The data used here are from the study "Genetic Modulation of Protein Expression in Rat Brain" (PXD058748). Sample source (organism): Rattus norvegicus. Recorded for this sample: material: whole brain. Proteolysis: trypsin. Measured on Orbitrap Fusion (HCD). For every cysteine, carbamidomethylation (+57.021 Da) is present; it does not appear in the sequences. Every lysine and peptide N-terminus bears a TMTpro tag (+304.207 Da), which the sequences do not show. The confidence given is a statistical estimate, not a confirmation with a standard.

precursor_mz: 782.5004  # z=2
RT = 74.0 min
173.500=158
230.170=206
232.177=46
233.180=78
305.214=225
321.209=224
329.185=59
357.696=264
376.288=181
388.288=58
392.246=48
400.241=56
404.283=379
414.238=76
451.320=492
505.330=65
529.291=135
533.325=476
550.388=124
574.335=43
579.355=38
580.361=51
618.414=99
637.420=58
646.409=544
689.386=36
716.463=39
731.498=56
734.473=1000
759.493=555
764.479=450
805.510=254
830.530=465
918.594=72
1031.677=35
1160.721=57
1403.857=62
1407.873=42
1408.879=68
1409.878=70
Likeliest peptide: VELLAPSVK, probability 0.99
Mods: only the fixed ones
Formula: C60[13C]14H128N12[15N]4O19
Calculated mass: 1562.9893 Da
Mass error: -1.9 ppm
Intensity explained: 70%
Bonds covered: 8 of 8
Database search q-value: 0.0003
Species: Rattus norvegicus
Observed mass: 1562.986 Da
Order not shown by the fragments: none
Assignments: cleaved tag (305.214), a(1) (376.288), b(1) (404.283), y(1) (451.320), a(2) (505.330), b(2) (533.325), y(2) (550.388), a(3) (618.414), y(3) (637.420), b(3) (646.409), y(4)-H2O (716.463), a(4) (731.498), y(4) (734.473), b(4) (759.493), y(5) (805.510), b(5) (830.530), y(6) (918.594), y(7) (1031.677), y(8) (1160.721)